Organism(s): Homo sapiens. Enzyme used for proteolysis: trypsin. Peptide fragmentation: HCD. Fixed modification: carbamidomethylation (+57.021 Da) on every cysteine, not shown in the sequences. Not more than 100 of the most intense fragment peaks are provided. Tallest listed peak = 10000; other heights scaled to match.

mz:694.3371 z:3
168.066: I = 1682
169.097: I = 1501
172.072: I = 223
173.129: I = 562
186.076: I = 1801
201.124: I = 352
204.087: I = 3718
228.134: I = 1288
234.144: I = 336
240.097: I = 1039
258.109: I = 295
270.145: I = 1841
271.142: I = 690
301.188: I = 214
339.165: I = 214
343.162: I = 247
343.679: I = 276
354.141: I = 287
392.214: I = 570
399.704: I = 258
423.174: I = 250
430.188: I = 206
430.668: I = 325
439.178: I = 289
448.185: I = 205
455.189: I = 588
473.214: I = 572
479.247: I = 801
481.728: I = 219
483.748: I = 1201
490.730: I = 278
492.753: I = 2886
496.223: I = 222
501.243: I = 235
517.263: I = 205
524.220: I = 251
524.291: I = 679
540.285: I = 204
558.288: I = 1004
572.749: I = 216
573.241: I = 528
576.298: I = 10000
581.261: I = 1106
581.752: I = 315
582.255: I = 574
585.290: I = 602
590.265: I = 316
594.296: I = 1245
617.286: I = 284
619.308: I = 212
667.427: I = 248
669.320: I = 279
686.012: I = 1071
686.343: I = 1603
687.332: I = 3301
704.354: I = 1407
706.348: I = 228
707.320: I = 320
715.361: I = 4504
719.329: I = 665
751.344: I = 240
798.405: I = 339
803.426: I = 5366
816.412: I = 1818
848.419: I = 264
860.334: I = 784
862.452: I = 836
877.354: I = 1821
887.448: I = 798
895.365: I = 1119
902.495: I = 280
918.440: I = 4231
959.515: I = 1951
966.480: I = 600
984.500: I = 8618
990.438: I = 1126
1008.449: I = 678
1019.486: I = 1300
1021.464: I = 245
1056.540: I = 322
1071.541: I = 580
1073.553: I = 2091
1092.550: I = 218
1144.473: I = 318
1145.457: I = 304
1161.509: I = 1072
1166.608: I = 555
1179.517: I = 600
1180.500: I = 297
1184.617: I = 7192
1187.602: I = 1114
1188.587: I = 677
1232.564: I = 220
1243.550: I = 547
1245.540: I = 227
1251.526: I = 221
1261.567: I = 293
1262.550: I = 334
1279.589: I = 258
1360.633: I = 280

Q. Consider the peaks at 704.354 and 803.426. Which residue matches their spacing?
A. The difference is 99.072, which corresponds to valine (V), residue mass 99.068.

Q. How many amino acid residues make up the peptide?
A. The peptide has 20 residues.

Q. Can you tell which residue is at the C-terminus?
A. Lysine (K)

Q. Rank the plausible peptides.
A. EQNTGHNNINGVVQPSGTSK
Confidence in the match: almost certain

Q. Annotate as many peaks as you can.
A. 234.144 -> y2; 392.214 -> y4; 479.247 -> y5; 576.298 -> y6; 704.354 -> y7; 803.426 -> y8; 902.495 -> y9; 959.515 -> y10; 1073.553 -> y11; 258.109 -> b2; 895.365 -> b8; 448.185 -> b8^2; 1008.449 -> b9; 1179.517 -> b11; 590.265 -> b11^2; 558.288 -> y6-H2O; 686.343 -> y7-H2O; 687.332 -> y7-NH3; 343.679 -> y7-H2O^2; 1056.540 -> y11-NH3; 240.097 -> b2-H2O; 354.141 -> b3-H2O; 455.189 -> b4-H2O; 877.354 -> b8-H2O; 439.178 -> b8-H2O^2; 990.438 -> b9-H2O; 1161.509 -> b11-H2O; 581.261 -> b11-H2O^2; 581.752 -> b11-NH3^2; 1261.567 -> b12-NH3; 1360.633 -> b13-NH3; 271.142 -> internal NGV; 343.162 -> internal PSGT; 423.174 -> internal GHNN

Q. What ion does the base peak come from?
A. m/z 576.298 is due to y6, that is, the last 6 residues (PSGTSK), charge 1+.

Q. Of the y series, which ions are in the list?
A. y2, y4, y5, y6, y7, y8, y9, y10 and y11.

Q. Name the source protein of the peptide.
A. Enhancer of polycomb homolog 2 (EPC2, Q52LR7), residues 657 to 676.